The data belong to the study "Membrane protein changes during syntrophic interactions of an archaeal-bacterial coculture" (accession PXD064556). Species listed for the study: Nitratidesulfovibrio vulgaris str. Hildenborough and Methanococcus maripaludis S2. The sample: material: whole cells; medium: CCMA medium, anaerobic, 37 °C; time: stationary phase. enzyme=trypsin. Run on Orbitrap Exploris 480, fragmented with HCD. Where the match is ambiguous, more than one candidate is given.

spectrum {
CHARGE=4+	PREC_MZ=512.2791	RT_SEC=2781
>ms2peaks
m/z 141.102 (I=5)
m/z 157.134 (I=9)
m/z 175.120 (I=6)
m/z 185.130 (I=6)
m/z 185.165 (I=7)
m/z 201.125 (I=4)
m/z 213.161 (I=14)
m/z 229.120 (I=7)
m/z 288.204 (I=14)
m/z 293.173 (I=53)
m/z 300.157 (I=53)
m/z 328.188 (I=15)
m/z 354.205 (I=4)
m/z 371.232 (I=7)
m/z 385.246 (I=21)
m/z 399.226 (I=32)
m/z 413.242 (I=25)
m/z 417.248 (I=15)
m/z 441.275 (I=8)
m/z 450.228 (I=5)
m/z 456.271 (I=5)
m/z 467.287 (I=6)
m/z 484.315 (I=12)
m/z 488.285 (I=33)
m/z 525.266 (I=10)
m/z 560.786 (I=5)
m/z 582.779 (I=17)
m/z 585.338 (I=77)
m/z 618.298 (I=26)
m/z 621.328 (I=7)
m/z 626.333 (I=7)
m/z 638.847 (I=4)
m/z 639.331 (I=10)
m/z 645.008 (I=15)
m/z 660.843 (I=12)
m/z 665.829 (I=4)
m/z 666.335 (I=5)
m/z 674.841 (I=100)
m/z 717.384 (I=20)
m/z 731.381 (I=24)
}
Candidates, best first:
1. LADLVKEALELDIPAELR, carrying a calcium ion in place of two protons (+37.947 Da) at an undetermined site (0.90)
Measured neutral mass: 2045.087 Da
Ion assignments:
- a2, 157.134
- y1, 175.120
- b2, 185.130
- internal LV-CO, 185.165
- internal DL-CO, 201.125
- internal LV, 213.161
- internal DL, 229.120
- y2, 288.204
- y5++, 293.173
- b3, 300.157
- internal DLV, 328.188
- a4, 385.246
- internal ADLV, 399.226
- b4, 413.242
- y3, 417.248
- y4, 488.285
- b10++, 560.786
- y5, 585.338
- y16+++, 621.328
- y11++, 639.331
- y17+++, 645.008
- b12-H2O++, 665.829
- b12-H2O++ iso1, 666.335
- b12++, 674.841
- b13++, 731.381